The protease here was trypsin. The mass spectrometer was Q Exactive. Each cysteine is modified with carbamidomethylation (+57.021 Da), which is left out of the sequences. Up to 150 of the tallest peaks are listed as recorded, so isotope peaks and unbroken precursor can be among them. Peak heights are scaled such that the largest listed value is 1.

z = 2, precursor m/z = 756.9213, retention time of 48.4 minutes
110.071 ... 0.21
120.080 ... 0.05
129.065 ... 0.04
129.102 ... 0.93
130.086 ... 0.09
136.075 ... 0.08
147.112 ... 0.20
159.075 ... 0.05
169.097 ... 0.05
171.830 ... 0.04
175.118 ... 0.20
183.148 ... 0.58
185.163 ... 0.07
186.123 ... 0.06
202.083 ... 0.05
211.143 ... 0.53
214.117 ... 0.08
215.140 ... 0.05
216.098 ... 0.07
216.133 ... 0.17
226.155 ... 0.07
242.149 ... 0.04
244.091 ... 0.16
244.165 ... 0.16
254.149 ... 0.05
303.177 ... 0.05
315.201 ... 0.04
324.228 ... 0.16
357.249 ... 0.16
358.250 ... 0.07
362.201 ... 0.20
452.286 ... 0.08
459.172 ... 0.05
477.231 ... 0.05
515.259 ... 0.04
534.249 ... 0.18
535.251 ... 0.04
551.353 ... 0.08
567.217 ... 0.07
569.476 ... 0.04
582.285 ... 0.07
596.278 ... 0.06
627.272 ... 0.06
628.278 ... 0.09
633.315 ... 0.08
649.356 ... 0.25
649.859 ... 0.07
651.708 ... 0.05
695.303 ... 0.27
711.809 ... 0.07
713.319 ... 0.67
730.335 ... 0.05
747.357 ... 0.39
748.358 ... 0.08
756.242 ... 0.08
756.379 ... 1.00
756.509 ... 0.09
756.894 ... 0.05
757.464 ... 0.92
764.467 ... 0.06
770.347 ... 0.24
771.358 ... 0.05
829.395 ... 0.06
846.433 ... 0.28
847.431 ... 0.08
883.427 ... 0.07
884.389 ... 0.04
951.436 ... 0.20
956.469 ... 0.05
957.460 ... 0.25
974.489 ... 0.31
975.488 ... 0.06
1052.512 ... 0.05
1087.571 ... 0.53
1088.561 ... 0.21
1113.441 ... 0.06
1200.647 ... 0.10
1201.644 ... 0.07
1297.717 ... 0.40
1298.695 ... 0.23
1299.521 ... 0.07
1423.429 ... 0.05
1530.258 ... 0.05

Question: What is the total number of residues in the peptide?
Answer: Residue count: 14.

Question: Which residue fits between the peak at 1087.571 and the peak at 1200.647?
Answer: gap=113.076; residue=leucine or isoleucine (L/I); residue mass=113.084

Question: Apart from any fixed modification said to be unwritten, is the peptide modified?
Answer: Modifications to report: none.

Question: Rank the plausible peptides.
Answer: SKPIIQVNVGDSQK (firm)

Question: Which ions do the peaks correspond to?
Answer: 147.11 is y1 | 362.20 is y3 | 477.23 is y4 | 534.25 is y5 | 633.32 is y6 | 747.36 is y7 | 846.43 is y8 | 974.49 is y9 | 1087.57 is y10 | 1200.65 is y11 | 1297.72 is y12 | 649.36 is y12++ | 216.13 is b2 | 129.10 is y1-H2O | 130.09 is y1-NH3 | 730.34 is y7-NH3 | 829.40 is y8-NH3 | 956.47 is y9-H2O | 957.46 is y9-NH3 | 324.23 is internal-PII | 452.29 is internal-PIIQ | 551.35 is internal-PIIQV | 535.25 is y5 M+1 | 649.86 is y12++ M+1 | 748.36 is y7 M+1 | 847.43 is y8 M+1 | 975.49 is y9 M+1 | 1201.64 is y11 M+1

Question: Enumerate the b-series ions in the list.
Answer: b2.

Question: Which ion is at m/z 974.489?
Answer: At m/z 974.489 the ion is y9, which denotes the last 9 residues (QVNVGDSQK), charge 1+.

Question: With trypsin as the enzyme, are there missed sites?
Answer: Missed sites: 0.